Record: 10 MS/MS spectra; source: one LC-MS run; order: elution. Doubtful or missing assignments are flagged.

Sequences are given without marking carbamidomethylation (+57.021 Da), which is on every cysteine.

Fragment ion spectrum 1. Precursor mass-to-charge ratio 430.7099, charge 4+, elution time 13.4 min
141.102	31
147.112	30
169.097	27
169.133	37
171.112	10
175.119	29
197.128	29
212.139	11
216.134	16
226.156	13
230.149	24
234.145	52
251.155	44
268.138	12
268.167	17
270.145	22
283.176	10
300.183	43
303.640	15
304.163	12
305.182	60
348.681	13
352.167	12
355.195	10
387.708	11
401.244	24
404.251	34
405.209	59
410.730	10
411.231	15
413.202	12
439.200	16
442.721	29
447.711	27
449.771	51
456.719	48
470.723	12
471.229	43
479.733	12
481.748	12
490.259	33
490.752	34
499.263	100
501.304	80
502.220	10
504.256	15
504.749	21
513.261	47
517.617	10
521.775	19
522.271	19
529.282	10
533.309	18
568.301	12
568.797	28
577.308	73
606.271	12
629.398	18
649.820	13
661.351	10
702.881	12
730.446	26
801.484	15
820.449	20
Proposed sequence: NERHS(+79.97)PVSSLKTER
ID confidence: very likely, 90%
Close rivals: -
Ions assigned:
* 175.12 = y1
* 216.13 = y5^3
* 303.64 = b5-H3PO4^2
* 304.16 = y2
* 352.17 = b6-H3PO4^2
* 405.21 = y3
* 410.73 = y7^2
* 533.31 = y4
* 606.27 = b5-H3PO4
* 820.45 = y7

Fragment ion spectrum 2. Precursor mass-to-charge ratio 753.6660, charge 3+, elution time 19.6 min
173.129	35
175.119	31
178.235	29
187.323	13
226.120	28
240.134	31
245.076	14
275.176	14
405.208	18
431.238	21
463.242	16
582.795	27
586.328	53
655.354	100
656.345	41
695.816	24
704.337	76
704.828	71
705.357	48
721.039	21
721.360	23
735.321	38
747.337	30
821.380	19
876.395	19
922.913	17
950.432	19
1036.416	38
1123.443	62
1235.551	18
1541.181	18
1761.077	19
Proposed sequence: ERQSS(+79.97)KNLLSCENSDQGAR
ID confidence: toss-up, 45%
Close rivals: ERQS(+79.97)SKNLLSCENSDQGAR - toss-up, 45%
Same sequence; the site is what is uncertain.
Ions assigned under the best match:
* 175.12 = y1
* 431.24 = y4
* 463.24 = b8-H3PO4^2
* 747.34 = y7
* 876.40 = y8
* 1036.42 = y9
* 1123.44 = y10

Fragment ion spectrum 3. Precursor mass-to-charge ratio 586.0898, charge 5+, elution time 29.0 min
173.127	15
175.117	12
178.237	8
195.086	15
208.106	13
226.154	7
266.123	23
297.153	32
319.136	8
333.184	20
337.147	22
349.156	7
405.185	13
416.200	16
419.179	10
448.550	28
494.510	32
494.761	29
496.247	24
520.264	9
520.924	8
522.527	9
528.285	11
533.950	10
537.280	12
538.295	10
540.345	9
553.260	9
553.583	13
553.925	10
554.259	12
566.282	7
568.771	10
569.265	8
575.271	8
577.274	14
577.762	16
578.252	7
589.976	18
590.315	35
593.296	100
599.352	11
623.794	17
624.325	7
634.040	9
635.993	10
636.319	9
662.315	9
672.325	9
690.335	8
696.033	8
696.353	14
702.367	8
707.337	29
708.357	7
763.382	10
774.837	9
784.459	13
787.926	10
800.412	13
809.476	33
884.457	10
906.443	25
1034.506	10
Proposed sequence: GHSAQIAKPVRPGHYPASS(+79.97)PTNPYGTR
ID confidence: toss-up, 55%
Close rivals: GHSAQIAKPVRPGHYPAS(+79.97)SPTNPYGTR - long shot, 15%; GHSAQIAKPVRPGHYPASSPT(+79.97)NPYGTR - long shot, 10%; something else - long shot, 20%
Same sequence; the site is what is uncertain.
Ions assigned under the best match:
* 175.12 = y1
* 195.09 = b2
* 297.15 = y5^2
* 333.18 = y3
* 496.25 = y4
* 533.95 = b15^3
* 589.98 = b17^3
* 590.32 = b17^3 isotope
* 593.30 = y5
* 707.34 = y6
* 800.41 = b15^2
* 884.46 = b17^2

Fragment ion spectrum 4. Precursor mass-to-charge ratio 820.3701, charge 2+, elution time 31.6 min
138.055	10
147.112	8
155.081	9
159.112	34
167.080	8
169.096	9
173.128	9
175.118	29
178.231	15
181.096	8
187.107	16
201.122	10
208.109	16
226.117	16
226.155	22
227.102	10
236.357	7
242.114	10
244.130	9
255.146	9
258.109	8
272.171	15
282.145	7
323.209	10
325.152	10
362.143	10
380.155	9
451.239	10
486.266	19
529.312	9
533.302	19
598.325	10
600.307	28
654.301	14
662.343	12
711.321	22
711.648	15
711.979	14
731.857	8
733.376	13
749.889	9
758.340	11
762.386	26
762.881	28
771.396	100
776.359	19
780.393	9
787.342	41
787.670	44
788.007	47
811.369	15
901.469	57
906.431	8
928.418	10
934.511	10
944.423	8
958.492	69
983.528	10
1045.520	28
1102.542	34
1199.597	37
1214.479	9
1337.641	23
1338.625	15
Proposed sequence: SVSS(+79.97)PGSGPAAESLGTR
ID confidence: likely, 70%
Close rivals: SVS(+79.97)SPGSGPAAESLGTR - long shot, 20%; S(+79.97)VSSPGSGPAAESLGTR - long shot, 5%
Same sequence; the site is what is uncertain.
Ions assigned under the best match:
* 155.08 = PG internal
* 159.11 = a2
* 169.10 = b2-H2O
* 173.13 = SL-CO internal
* 175.12 = y1
* 187.11 = b2
* 201.12 = SL internal
* 226.12 = GPA internal
* 242.11 = PGS internal
* 451.24 = y9^2
* 533.30 = y5
* 600.31 = y13^2
* 662.34 = y6
* 733.38 = y7
* 901.47 = y9
* 958.49 = y10
* 1045.52 = y11
* 1102.54 = y12
* 1199.60 = y13

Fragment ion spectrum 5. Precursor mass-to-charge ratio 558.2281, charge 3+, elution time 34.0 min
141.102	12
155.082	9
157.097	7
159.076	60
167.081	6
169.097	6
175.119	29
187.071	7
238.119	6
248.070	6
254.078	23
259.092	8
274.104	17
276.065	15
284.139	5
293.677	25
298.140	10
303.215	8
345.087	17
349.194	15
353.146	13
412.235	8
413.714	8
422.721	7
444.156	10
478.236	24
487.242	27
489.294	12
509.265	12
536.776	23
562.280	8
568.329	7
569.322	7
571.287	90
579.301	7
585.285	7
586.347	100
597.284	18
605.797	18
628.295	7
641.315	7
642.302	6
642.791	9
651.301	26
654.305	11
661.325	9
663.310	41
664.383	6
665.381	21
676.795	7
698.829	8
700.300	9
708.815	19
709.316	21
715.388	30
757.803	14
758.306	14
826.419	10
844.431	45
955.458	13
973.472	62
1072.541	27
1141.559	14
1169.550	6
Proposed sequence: SADCS(+79.97)VEEEPWKR
ID confidence: near certain, 99%
Close rivals: -
Ions assigned:
* 159.08 = b2
* 175.12 = y1
* 187.07 = AD internal
* 248.07 = DC-CO internal
* 259.09 = EE internal
* 274.10 = b3
* 276.07 = DC internal
* 284.14 = PW internal
* 293.68 = y4^2
* 303.22 = y2
* 349.19 = y5-H2O^2
* 412.24 = PWK internal
* 413.71 = y6-H2O^2
* 422.72 = y6^2
* 478.24 = y7-H2O^2
* 487.24 = y7^2
* 489.29 = y3
* 536.78 = y8^2
* 569.32 = y4-NH3
* 571.29 = y9-H3PO4^2
* 586.35 = y4
* 651.30 = y10-H3PO4^2
* 708.82 = y11-H3PO4^2
* 709.32 = y11-H3PO4^2 isotope
* 715.39 = y5
* 757.80 = y11^2
* 758.31 = y11^2 isotope
* 826.42 = y6-H2O
* 844.43 = y6
* 955.46 = y7-H2O
* 973.47 = y7
* 1072.54 = y8
* 1141.56 = y9-H3PO4

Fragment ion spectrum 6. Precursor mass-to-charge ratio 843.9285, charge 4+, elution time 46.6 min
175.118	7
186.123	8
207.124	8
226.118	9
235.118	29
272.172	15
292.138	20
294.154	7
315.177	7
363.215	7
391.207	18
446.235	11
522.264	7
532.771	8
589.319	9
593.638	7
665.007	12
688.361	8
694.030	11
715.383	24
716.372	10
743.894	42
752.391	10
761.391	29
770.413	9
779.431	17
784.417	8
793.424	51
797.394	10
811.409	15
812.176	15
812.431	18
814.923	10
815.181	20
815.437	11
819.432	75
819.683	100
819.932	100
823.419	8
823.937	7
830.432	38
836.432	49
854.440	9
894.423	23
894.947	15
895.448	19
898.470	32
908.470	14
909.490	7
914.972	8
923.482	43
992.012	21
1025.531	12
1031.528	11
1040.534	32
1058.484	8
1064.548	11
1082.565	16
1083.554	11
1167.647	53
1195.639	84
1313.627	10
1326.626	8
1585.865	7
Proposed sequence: ASRPLSASQPSLPHGVPAPS(+79.97)PAASARPASSSTPR
ID confidence: long shot, 25%
Close rivals: ASRPLSASQPSLPHGVPAPSPAASARPASSST(+79.97)PR - long shot, 25%; ASRPLSASQPSLPHGVPAPSPAASARPASSS(+79.97)TPR - long shot, 15%; ASRPLSASQPSLPHGVPAPSPAASARPASS(+79.97)STPR - long shot, 10%; something else - long shot, 25%
Same sequence; the site is what is uncertain.
Ions assigned under the best match:
* 175.12 = y1
* 207.12 = PH-CO internal
* 226.12 = QP internal
* 235.12 = PH internal
* 272.17 = y2
* 292.14 = PHG internal
* 294.15 = HGV internal
* 315.18 = b3
* 391.21 = PHGV internal
* 532.77 = b11-H2O^2
* 589.32 = b12-H2O^2
* 715.38 = b14^2
* 743.89 = b15^2
* 761.39 = y16-H3PO4^2
* 770.41 = b8
* 784.42 = b16-H2O^2
* 793.42 = b16^2
* 819.43 = p-H3PO4^4
* 819.68 = p-H3PO4^4 isotope
* 819.93 = p-H3PO4^4 2nd isotope
* 894.42 = y18^2
* 898.47 = b9
* 923.48 = y20-H3PO4^2
* 992.01 = y21-H3PO4^2
* 1040.53 = y22-H3PO4^2
* 1064.55 = b11-H2O
* 1082.57 = b11
* 1167.65 = a12
* 1195.64 = b12
* 1585.87 = b16

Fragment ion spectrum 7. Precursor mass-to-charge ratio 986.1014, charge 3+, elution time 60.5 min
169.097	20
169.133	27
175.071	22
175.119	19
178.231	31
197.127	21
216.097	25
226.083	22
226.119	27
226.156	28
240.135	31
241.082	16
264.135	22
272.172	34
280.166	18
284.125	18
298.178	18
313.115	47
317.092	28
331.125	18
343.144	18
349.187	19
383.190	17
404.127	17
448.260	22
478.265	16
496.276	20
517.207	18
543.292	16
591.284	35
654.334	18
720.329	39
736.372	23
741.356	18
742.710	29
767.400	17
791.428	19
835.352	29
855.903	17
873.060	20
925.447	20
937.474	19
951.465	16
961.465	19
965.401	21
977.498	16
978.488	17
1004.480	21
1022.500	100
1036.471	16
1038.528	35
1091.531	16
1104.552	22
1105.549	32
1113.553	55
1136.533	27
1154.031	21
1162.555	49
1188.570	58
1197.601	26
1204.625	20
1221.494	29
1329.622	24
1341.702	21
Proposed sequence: SSCSLPPSLTTSTLAS(+79.97)PS(+79.97)PPSSGHSTPR
ID confidence: likely, 70%
Close rivals: something else - long shot, 30%
Ions assigned:
* 175.07 = b2
* 175.12 = y1
* 272.17 = y2
* 280.17 = SLP-H2O internal
* 298.18 = SLP internal
* 317.09 = b3-H2O
* 404.13 = b4-H2O
* 496.28 = PPSLT internal
* 517.21 = b5-H2O
* 654.33 = y6
* 741.36 = y7
* 925.45 = y9
* 1004.48 = y10-H2O
* 1022.50 = y10
* 1091.53 = y11-H3PO4
* 1162.56 = y23-H3PO4^2
* 1188.57 = y12-H3PO4

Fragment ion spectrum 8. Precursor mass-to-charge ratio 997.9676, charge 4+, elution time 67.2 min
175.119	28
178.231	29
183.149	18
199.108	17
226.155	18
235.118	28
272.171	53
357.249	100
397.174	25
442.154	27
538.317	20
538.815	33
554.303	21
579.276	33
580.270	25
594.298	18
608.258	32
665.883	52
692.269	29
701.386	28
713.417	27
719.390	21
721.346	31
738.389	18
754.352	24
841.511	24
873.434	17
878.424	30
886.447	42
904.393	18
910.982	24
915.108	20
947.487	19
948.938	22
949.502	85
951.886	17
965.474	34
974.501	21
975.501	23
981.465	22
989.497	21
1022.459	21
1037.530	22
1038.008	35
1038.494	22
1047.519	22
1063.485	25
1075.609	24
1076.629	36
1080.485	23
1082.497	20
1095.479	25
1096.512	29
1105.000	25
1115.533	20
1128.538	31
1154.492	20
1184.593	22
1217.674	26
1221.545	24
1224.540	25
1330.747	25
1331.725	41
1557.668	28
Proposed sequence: TPS(+79.97)ELHNDNFSLSTIAEGSHPNDDPSAPHKIQDPLK
ID confidence: long shot, 35%
Close rivals: T(+79.97)PSELHNDNFSLSTIAEGSHPNDDPSAPHKIQDPLK - long shot, 20%; TPSELHNDNFS(+79.97)LSTIAEGSHPNDDPSAPHKIQDPLK - long shot, 15%; TPSELHNDNFSLS(+79.97)TIAEGSHPNDDPSAPHKIQDPLK - long shot, 5%; something else - long shot, 25%
Same sequence; the site is what is uncertain.
Ions assigned under the best match:
* 199.11 = b2
* 357.25 = y3
* 397.17 = b4-H3PO4
* 442.15 = PNDD internal
* 538.32 = y9^2
* 665.88 = y12^2
* 713.42 = y6
* 841.51 = y7
* 886.45 = y16^2
* 904.39 = b16^2
* 989.50 = y18-H2O^2
* 1075.61 = y9
* 1224.54 = b11-H3PO4
* 1330.75 = y12

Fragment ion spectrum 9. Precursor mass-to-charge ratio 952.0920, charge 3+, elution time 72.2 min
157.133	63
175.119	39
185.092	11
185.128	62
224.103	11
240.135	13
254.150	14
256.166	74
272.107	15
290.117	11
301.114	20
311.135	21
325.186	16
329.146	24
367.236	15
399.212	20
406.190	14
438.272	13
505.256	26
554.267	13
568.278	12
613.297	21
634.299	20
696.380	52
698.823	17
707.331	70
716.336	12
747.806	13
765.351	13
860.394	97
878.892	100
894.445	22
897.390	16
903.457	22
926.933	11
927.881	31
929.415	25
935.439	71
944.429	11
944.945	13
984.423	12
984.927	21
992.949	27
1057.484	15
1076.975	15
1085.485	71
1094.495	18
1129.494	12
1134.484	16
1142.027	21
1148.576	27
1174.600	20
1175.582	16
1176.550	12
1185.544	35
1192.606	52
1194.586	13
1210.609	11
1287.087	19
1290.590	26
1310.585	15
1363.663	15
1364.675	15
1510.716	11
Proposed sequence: AIAMSLGQDIPMDQRAES(+79.97)PEEVACR
ID confidence: near certain, 99%
Close rivals: -
Ions assigned:
* 157.13 = a2
* 175.12 = y1
* 185.13 = b2
* 256.17 = b3
* 272.11 = AMS-H2O internal
* 290.12 = AMS internal
* 301.11 = GQD internal
* 406.19 = y3
* 505.26 = y4
* 634.30 = y5
* 707.33 = y12-H3PO4^2
* 747.81 = y12-NH3^2
* 860.39 = y7
* 878.89 = y15-H3PO4^2
* 927.88 = y15^2
* 929.42 = y8-H3PO4
* 935.44 = y16-H3PO4^2
* 984.42 = y16^2
* 984.93 = y16^2 isotope
* 992.95 = y17-H3PO4^2
* 1085.49 = y19-H3PO4^2
* 1129.49 = y10-H3PO4
* 1134.48 = y19^2
* 1142.03 = y20-H3PO4^2
* 1185.54 = y21-H3PO4^2

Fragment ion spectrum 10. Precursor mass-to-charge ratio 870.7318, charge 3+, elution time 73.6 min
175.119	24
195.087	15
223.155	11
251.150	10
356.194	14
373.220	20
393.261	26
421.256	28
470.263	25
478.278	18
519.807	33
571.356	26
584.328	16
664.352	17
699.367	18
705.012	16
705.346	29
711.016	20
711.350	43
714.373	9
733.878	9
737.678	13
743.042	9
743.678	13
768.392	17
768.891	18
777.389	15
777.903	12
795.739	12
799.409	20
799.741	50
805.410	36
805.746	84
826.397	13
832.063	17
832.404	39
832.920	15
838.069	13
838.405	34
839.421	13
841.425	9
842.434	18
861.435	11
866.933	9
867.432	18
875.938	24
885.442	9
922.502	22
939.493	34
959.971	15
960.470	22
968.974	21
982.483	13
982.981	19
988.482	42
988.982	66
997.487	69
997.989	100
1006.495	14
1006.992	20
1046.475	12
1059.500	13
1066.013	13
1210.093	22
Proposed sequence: GLLHGWS(+79.97)QSS(+79.97)TEEVPRDVVPTR
ID confidence: likely, 80%
Close rivals: GLLHGWS(+79.97)QS(+79.97)STEEVPRDVVPTR - long shot, 10%; GLLHGWS(+79.97)QSST(+79.97)EEVPRDVVPTR - long shot, 5%
Same sequence; the site is what is uncertain.
Ions assigned under the best match:
* 175.12 = y1
* 356.19 = y3-NH3
* 373.22 = y3
* 393.26 = a4
* 421.26 = b4
* 478.28 = b5
* 519.81 = y9^2
* 571.36 = y5
* 584.33 = y10^2
* 664.35 = b6
* 699.37 = y12^2
* 733.88 = y13-H3PO4^2
* 838.07 = p-H3PO4^3
* 838.41 = p-H3PO4^3 isotope
* 841.43 = y15-H3PO4^2
* 861.44 = b8-H3PO4
* 1046.48 = y18-H3PO4^2

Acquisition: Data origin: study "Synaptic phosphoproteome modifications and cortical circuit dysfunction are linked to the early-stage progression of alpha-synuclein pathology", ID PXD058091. Taxon: Mus musculus. The sample: strain: C57; material: sensorimotor cortex homogenate; treatment: alpha-synuclein preformed fibrils; time: 3 months post-injection; extract: phosphopeptide enrichment (PolyMAC). The enzyme used for digestion was trypsin. Spectra were acquired by HCD fragmentation; the instrument was Orbitrap Fusion Lumos.